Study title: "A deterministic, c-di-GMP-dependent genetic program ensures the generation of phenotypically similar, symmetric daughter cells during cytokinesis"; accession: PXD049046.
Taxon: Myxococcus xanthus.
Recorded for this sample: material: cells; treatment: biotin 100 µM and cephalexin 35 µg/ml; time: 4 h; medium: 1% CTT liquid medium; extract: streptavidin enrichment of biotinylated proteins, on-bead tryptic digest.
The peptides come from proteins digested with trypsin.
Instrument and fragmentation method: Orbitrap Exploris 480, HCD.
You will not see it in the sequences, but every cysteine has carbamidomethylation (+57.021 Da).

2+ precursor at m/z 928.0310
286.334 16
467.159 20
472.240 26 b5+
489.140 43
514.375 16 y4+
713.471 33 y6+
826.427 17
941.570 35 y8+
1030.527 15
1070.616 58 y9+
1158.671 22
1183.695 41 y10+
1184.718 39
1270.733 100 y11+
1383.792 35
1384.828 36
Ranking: {"LADTALSLEEVQALILR": "45%", "LADTALSLEEVQAIILR": "45%"}
Neutral mass: 1854.047 Da